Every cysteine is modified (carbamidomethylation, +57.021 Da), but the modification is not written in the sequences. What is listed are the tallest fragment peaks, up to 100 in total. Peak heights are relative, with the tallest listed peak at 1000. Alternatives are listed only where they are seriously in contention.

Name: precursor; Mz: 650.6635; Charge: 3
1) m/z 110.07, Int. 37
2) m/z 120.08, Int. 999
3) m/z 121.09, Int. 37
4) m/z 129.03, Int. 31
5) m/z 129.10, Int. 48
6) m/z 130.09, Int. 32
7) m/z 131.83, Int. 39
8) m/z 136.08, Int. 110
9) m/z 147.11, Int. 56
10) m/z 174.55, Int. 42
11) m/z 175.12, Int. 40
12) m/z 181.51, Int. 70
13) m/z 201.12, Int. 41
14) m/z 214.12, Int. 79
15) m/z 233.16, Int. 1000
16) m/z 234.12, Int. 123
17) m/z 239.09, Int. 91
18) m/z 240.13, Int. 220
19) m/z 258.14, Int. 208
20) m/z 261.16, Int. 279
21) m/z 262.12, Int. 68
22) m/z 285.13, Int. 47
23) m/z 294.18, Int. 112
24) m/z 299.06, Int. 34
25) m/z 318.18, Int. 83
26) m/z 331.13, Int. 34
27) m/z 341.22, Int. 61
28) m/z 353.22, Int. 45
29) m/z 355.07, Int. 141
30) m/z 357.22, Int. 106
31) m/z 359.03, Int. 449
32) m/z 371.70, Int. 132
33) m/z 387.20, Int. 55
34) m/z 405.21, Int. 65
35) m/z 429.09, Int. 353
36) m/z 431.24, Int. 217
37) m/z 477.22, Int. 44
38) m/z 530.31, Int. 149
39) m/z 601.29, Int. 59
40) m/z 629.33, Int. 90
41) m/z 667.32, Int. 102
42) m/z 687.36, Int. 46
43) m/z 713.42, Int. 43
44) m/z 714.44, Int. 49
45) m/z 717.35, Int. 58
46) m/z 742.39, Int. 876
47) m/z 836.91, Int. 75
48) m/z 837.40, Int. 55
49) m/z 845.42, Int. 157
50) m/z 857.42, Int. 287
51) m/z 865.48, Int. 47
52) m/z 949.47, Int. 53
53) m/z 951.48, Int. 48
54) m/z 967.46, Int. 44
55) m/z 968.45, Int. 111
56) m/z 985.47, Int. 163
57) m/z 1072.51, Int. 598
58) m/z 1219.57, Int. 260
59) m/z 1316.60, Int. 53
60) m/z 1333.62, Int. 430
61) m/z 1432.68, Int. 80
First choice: FLGSIVNFSQDPDVHFK (99%)
Molecular formula: C91H132N22O26; Monoisotopic mass: 1948.9683 Da; Error: +0.2 ppm; Protein match: Clathrin heavy chain 1 (CLTC, Q00610); Location: 714-730; Residues whose order the peaks leave open: F1-L2, P12-D13
Assigned peaks: 110.07 imm(H); 120.08 imm(F); 129.10 y1-H2O; 130.09 y1-NH3; 147.11 y1; 201.12 SI internal; 214.12 VN internal; 233.16 a2; 234.12 NF-CO internal; 240.13 LGS-H2O internal; 258.14 LGS internal; 261.16 b2; 262.12 NF internal; 285.13 HF internal; 294.18 y2; 318.18 b3; 371.70 y6(2+); 387.20 b4-H2O; 405.21 b4; 431.24 y3; 530.31 y4; 601.29 y10-H2O(2+); 667.32 y11(2+); 742.39 y6; 836.91 y15-NH3(2+); 845.42 y15(2+); 857.42 y7; 967.46 y8-H2O; 968.45 y8-NH3; 985.47 y8; 1072.51 y9; 1219.57 y10; 1316.60 y11-NH3; 1333.62 y11; 1432.68 y12

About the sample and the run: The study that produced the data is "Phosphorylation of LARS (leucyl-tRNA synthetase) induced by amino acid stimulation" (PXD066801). This sample is of Homo sapiens origin. The sample: strain: HEK293T; material: cells; genotype: overexpression of FLAG-tagged LARS; extract: anti-FLAG affinity purification, in-gel digest of LARS band. Protease for the digest: trypsin. Which instrument? Orbitrap Eclipse.